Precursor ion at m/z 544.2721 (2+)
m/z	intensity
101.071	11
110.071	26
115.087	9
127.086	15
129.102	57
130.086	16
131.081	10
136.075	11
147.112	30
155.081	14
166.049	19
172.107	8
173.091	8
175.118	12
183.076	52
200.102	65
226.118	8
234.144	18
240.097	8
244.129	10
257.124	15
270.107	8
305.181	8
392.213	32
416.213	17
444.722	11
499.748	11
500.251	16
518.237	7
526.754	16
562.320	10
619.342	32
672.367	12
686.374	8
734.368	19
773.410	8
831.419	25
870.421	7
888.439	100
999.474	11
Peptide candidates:
#1 AQGPDGGISASK [99%]
Chemical formula: C44H74N14O18
Monoisotopic mass: 1086.5306 Da
Matched intensity: 77%
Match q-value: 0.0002
Neutral mass: 1086.530 Da
Stretches of unproven order: A1-Q2, G7-I8
Peak identities: 101.071 = Imm-Q; 127.086 = GP-CO internal; 129.102 = y1-H2O; 130.086 = y1-NH3; 147.112 = y1; 155.081 = GP internal; 172.107 = a2; 183.076 = b2-NH3; 200.102 = b2; 234.144 = y2; 240.097 = b3-NH3; 257.124 = b3; 270.107 = GPD internal; 305.181 = y3; 392.213 = y4; 416.213 = y9^2+; 444.722 = y10^2+; 499.748 = y11-H2O^2+; 562.320 = y6; 619.342 = y7; 734.368 = y8; 831.419 = y9; 870.421 = y10-H2O; 888.439 = y10; 999.474 = y11-NH3

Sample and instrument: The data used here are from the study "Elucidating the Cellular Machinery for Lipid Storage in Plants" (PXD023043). In terms of species, the sample is from Nicotiana benthamiana. Experimental condition: material: leaf GFP affinity capture eluate; extract: GFP-Trap pull-down, in-gel trypsin digest. Protease used: trypsin. Spectrometer: Q Exactive.